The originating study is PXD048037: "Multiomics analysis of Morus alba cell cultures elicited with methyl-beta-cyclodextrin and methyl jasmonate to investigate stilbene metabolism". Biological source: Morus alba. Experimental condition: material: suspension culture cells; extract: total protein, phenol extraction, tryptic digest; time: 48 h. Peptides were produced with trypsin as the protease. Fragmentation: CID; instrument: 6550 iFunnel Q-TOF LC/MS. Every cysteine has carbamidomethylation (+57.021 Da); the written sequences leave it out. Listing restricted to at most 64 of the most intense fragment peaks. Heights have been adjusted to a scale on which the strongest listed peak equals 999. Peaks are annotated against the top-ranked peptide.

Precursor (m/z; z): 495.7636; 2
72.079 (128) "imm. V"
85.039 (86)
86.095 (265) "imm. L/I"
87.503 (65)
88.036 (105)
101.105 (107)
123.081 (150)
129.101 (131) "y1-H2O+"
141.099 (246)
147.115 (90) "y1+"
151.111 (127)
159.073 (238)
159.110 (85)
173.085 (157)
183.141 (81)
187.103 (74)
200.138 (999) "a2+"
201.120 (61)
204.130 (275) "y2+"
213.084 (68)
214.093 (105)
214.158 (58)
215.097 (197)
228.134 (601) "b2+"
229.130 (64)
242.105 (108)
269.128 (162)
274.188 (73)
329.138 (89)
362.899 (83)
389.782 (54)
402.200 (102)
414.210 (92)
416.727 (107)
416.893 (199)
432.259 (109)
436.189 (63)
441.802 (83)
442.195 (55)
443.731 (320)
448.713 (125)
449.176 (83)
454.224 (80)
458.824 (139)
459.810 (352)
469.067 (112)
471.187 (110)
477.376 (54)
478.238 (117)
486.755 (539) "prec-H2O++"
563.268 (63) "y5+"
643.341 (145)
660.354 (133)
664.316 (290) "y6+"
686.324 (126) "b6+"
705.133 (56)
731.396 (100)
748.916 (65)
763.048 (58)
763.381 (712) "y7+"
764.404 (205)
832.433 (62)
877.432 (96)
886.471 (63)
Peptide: NIVTEETGK
Assignment confidence: fairly high, 90%
Other possibilities: nothing close
Modified residues: none; Mass error: +9.8 ppm; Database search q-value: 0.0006